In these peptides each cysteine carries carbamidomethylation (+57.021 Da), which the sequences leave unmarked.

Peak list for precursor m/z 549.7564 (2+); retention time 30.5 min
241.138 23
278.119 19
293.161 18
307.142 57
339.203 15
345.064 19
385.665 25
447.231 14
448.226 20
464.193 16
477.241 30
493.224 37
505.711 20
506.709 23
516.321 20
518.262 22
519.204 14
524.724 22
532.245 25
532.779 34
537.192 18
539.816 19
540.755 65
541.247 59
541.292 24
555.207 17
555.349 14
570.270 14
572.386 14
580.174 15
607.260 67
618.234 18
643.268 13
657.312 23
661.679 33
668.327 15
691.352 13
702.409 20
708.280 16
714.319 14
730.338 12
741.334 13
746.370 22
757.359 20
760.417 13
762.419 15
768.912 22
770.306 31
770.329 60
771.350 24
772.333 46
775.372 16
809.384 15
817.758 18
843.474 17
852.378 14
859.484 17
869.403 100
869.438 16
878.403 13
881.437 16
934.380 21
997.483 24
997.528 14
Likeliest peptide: QTVYNWCK, probability 99%
Modified residues: only the fixed ones
Formula: C49H71N13O14S
Calculated mass: 1097.4964 Da
Intensity explained: 34%
Cleavages seen: 5 of 7
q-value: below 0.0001
Identified fragments:
ion	m/z
y2	307.142
y3	493.224
y4	607.260
y5	770.329
y5²⁺	385.665
y6	869.403
y6-NH3	852.378
b7-H2O	934.380
prec-H2O²⁺	540.755
prec-NH3²⁺	541.247
int YNW	464.193

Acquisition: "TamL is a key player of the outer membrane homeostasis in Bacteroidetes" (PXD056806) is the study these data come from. Taxon: Flavobacterium johnsoniae. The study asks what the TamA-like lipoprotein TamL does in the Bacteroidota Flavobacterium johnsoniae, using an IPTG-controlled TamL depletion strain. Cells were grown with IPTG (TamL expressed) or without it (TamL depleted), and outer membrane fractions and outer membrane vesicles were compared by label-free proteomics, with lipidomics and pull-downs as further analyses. The digest was prepared with trypsin. MS used: timsTOF Pro.